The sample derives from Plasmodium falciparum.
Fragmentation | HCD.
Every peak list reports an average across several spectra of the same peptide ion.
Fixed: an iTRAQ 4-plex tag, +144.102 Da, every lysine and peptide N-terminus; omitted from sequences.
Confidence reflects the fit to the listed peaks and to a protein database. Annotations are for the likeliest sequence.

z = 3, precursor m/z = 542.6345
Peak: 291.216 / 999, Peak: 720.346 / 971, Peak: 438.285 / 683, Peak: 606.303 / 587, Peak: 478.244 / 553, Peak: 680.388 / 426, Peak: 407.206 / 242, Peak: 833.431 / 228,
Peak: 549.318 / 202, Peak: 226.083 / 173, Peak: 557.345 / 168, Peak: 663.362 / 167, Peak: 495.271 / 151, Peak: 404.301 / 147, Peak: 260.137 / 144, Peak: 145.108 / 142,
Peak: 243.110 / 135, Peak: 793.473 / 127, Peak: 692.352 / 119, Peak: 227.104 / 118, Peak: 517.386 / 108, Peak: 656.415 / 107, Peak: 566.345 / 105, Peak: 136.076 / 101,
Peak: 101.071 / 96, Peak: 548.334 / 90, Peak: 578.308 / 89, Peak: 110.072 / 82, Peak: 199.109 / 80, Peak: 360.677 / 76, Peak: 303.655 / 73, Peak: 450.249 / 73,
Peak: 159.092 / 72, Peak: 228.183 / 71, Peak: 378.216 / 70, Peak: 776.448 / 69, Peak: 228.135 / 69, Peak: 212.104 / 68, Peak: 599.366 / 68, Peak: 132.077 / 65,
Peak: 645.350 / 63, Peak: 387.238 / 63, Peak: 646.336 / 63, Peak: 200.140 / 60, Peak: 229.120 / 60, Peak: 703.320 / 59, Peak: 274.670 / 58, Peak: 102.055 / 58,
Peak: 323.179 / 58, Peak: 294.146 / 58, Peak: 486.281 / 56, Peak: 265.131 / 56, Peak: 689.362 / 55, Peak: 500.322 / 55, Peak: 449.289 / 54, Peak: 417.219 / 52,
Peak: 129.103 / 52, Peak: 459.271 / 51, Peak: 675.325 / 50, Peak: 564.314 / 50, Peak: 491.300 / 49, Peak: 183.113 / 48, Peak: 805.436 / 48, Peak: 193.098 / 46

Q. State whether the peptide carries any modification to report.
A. No, none.

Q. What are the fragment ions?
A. y1 (291.216), y2 (438.285), y3 (566.345), y4 (680.388), y5 (793.473), b1 (260.137), b2 (407.206), b3 (478.244), b4 (606.303), b5 (720.346), b6 (833.431), y3-H2O (548.334), y3-NH3 (549.318), y4-NH3 (663.362), y5-NH3 (776.448), b5-NH3 (703.320), a3 (450.249), a4 (578.308), a5 (692.352), a6 (805.436), int. NL-CO (200.140), int. NL (228.135), int. QN (243.110), Q immonium (101.071), intact tag (145.108)

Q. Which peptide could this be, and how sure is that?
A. DFAQNLLNQFK
Confidence: 0.99
Next best: none

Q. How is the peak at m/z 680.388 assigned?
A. The ion y4 accounts for m/z 680.388: the last 4 residues (NQFK), charge 1+.

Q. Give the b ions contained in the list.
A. b1, b2, b3, b4, b5 and b6.

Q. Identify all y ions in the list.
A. y1, y2, y3, y4 and y5.